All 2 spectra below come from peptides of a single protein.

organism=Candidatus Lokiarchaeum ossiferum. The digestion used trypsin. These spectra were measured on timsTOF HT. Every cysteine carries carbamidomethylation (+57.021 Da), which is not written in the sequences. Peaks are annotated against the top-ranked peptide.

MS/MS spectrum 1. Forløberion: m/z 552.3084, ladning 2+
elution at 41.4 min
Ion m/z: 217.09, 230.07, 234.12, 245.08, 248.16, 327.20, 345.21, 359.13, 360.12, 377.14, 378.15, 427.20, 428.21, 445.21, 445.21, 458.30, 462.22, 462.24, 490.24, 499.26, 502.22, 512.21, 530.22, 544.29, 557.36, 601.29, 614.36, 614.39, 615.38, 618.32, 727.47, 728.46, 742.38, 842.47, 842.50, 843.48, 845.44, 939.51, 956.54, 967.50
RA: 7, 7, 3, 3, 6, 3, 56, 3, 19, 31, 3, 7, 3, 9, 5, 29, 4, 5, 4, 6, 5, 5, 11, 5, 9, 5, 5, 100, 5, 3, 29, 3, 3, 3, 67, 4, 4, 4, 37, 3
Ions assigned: 248.16 = y2+ +TK; 345.21 = y3+ +P; 458.30 = y4+ +L; 557.36 = y5+ +V; 614.39 = y6+ +G; 727.47 = y7+ +L; 842.50 = y8+ +D; 956.54 = y9+ +N; 377.14 = b3+ +FND; 490.24 = b4+ +L; 327.20 = y3-H2O+; 359.13 = b3-H2O+; 360.12 = b3-NH3+; 530.22 = b5-NH3+; 742.38 = b7-NH3+; 234.12 = a2+; 462.24 = a4+
Match: FNDLGVLPTK
Confidence: secure

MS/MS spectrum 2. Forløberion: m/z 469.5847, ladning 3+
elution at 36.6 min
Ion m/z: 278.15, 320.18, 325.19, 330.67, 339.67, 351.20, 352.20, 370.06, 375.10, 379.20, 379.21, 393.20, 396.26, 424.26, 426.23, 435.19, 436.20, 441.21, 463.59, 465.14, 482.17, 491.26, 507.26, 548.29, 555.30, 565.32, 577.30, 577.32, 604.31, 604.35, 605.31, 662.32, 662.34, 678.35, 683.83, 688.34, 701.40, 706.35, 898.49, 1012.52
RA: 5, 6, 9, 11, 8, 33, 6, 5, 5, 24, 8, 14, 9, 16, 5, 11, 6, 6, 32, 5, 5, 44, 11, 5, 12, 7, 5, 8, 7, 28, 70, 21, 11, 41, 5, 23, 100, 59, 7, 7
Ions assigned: 278.15 = y2+ +MK; 491.26 = y4+ +NV; 604.35 = y5+ +I; 701.40 = y6+ +P; 351.20 = y6++; 320.18 = b2+ +YR; 435.19 = b3+ +D; 548.29 = b4+ +L; 605.31 = b5+ +G; 706.35 = b6+ +T; 688.34 = b6-H2O+; 393.20 = b7-H2O++; 898.49 = b8-H2O+; 1012.52 = b9-H2O+; 507.26 = b9-NH3++; 678.35 = a6+; 463.59 = prec-H2O+++; 325.19 = PIN internal; 426.23 = TPIN internal; 555.30 = PINVM internal
Match: YRDLGTPINVMK
Confidence: secure

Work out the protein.
Tungsten-containing aldehyde ferredoxin oxidoreductase (NEF87_000184, A0ABY6HK49).

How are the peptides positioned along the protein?
YRDLGTPINVMK (238-249), FNDLGVLPTK (250-259).

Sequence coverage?
The covered part amounts to 22 of 628 residues (4%).